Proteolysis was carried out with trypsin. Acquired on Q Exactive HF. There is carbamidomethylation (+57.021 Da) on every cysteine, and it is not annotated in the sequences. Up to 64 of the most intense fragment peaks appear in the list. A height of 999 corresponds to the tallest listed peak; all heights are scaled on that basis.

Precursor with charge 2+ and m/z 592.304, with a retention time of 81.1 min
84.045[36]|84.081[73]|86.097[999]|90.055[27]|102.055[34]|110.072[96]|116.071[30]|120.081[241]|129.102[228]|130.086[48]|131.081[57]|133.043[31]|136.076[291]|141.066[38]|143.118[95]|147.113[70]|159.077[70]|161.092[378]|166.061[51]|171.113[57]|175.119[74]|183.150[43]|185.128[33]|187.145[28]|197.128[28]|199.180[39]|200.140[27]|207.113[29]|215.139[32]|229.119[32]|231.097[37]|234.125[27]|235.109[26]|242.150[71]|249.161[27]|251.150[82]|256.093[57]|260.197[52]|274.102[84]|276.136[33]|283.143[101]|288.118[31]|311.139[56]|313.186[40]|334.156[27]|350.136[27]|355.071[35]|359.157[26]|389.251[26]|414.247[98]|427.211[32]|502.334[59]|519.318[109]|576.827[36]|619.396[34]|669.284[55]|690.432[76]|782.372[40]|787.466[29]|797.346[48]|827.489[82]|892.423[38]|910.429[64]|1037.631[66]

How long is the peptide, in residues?
It contains 12 residues.

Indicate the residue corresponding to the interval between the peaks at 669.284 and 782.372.
Spacing 113.088 -> leucine or isoleucine (L/I), residue mass 113.084.

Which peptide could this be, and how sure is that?
YFASEAIAGIAA
Probability: 99%

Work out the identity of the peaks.
imm. E-H2O 84.045
imm. L/I 86.097
y1+ 90.055
imm. E 102.055
imm. F 120.081
internal AS-CO 131.081
imm. Y 136.076
internal AS-H2O 141.066
internal GI-CO 143.118
internal AS 159.077
y2+ 161.092
internal GI 171.113
internal AI 185.128
internal IAG 242.150
a2+ 283.143
internal ASE 288.118
b2+ 311.139
y4-H2O+ 313.186
internal ASEA 359.157
b6+ 669.284
b7+ 782.372
b9-H2O+ 892.423
b9+ 910.429